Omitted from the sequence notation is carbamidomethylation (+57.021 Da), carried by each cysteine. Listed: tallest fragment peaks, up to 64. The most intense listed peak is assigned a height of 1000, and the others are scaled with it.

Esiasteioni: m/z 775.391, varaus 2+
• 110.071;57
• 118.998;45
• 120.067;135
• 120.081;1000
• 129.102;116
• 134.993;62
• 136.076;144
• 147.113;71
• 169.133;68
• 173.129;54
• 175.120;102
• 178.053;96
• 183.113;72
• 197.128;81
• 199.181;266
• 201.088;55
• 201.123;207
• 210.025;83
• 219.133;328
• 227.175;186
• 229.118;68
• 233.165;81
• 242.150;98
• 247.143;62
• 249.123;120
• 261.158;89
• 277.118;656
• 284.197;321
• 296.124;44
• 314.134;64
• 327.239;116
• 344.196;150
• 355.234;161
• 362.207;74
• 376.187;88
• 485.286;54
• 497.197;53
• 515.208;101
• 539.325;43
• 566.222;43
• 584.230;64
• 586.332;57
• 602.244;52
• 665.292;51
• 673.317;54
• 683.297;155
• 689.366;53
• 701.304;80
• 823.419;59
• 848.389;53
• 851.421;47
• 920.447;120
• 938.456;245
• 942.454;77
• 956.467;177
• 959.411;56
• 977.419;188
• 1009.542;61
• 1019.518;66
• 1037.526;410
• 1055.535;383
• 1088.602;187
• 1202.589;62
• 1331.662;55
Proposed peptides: {"LLGAPSEGGSSVFEVT": "99%"}
Explained intensity: 64%; Backbone bonds with an ion: 9 of 15; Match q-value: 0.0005; Observed mass: 1548.767 Da; Peptide ends: one end was not made by the enzyme; Stretches of unproven order: P5-S6, E7-S11
Ions assigned:
• 110.071;57 [none]
• 118.998;45 [none]
• 120.067;135 [y1]
• 120.081;1000 [Imm-F]
• 129.102;116 [none]
• 134.993;62 [none]
• 136.076;144 [none]
• 147.113;71 [none]
• 169.133;68 [none]
• 173.129;54 [none]
• 175.120;102 [none]
• 178.053;96 [none]
• 183.113;72 [none]
• 197.128;81 [none]
• 199.181;266 [a2]
• 201.088;55 [none]
• 201.123;207 [y2-H2O]
• 210.025;83 [none]
• 219.133;328 [y2]
• 227.175;186 [b2]
• 229.118;68 [internal EV]
• 233.165;81 [none]
• 242.150;98 [internal LGA]
• 247.143;62 [internal VF]
• 249.123;120 [internal FE-CO]
• 261.158;89 [none]
• 277.118;656 [internal FE]
• 284.197;321 [b3]
• 296.124;44 [internal PSE-H2O]
• 314.134;64 [internal PSE]
• 327.239;116 [a4]
• 344.196;150 [none]
• 355.234;161 [b4]
• 362.207;74 [none]
• 376.187;88 [internal VFE]
• 485.286;54 [none]
• 497.197;53 [none]
• 515.208;101 [internal PSEGGS]
• 539.325;43 [b6]
• 566.222;43 [none]
• 584.230;64 [none]
• 586.332;57 [none]
• 602.244;52 [none]
• 665.292;51 [none]
• 673.317;54 [none]
• 683.297;155 [none]
• 689.366;53 [none]
• 701.304;80 [none]
• 823.419;59 [none]
• 848.389;53 [none]
• 851.421;47 [b10-H2O]
• 920.447;120 [none]
• 938.456;245 [b11-H2O]
• 942.454;77 [none]
• 956.467;177 [b11]
• 959.411;56 [none]
• 977.419;188 [none]
• 1009.542;61 [none]
• 1019.518;66 [none]
• 1037.526;410 [b12-H2O]
• 1055.535;383 [b12]
• 1088.602;187 [none]
• 1202.589;62 [b13]
• 1331.662;55 [b14]

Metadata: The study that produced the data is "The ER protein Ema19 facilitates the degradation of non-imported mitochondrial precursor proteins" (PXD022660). The study's record names Chlamydomonas reinhardtii and Saccharomyces cerevisiae. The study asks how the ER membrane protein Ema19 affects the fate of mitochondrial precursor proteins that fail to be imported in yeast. Recorded for this sample: material: cell lysate; medium: full medium with 2% glucose; extract: GFP-Trap co-immunoprecipitation, on-bead tryptic digest. Peptides were generated by digestion with trypsin. The data come from Q Exactive HF. Multiply charged fragments may be listed at their singly charged m/z, since the data were charge-deconvoluted.